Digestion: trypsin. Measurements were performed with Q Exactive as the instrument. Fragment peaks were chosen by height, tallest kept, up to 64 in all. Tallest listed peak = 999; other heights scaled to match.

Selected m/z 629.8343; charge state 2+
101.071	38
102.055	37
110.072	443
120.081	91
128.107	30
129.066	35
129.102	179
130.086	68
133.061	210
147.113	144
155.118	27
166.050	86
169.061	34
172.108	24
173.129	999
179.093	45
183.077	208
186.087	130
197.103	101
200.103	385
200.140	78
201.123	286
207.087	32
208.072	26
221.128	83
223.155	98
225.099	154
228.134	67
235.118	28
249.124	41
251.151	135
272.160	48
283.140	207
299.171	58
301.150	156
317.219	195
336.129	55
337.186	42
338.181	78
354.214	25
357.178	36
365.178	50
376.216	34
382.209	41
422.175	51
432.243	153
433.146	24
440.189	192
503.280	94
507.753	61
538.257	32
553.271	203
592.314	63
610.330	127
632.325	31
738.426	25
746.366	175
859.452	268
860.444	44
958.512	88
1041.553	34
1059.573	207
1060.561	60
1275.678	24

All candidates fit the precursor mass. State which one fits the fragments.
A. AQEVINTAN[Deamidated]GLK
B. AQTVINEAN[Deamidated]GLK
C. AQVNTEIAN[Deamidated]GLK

Answer: B
The matched b and y ions number 6 for A, 11 for B and 7 for C.

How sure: near certain
Assignments: 147.113 (y1), 317.219 (y3), 432.243 (y4), 503.280 (y5), 632.325 (y6), 746.366 (y7), 859.452 (y8), 958.512 (y9), 1059.573 (y10), 200.103 (b2), 301.150 (b3), 129.102 (y1-H2O), 130.086 (y1-NH3), 365.178 (y7-NH3^2+), 1041.553 (y10-H2O), 183.077 (b2-NH3), 283.140 (b3-H2O), 382.209 (b4-H2O), 172.108 (a2), 357.178 (int(INE)), 101.071 (imm Q), 102.055 (imm E)